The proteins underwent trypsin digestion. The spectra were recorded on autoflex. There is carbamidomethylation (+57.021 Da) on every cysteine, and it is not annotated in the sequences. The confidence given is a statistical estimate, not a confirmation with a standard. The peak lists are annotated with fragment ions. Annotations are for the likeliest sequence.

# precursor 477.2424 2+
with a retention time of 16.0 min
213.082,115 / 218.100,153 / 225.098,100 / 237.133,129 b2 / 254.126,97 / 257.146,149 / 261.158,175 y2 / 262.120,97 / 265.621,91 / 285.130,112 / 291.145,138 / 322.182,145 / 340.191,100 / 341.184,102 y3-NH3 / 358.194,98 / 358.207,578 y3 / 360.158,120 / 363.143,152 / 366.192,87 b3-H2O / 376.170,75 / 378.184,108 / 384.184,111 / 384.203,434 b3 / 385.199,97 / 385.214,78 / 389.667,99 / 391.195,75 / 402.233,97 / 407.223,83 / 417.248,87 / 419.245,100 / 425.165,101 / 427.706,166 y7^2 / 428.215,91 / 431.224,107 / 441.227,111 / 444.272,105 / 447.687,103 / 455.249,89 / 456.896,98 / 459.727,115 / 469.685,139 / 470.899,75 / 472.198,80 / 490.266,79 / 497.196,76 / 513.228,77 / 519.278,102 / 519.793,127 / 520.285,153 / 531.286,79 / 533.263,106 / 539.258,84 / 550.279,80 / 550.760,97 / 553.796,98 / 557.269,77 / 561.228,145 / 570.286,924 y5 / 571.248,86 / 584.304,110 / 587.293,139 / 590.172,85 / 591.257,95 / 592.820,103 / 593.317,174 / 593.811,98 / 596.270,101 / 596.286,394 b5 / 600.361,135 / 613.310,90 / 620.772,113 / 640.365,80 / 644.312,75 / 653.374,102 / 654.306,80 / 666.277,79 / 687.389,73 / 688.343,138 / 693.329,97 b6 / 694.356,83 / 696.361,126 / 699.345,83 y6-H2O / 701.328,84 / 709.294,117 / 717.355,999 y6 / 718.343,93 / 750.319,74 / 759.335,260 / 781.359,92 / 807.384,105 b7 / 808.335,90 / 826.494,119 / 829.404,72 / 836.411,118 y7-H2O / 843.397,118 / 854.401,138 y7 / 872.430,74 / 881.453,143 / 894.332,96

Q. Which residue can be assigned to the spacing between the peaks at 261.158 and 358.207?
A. Taking the difference yields 97.049, in agreement with proline (P), residue mass 97.053.

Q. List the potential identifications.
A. VHFPDPNK - almost certain

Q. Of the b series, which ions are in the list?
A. b2, b3, b5, b6 and b7.

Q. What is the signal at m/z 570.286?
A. Peak at m/z 570.286, assigned y5: the last 5 residues (PDPNK), charge 1+.

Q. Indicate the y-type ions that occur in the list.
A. y2, y3, y5, y6 and y7.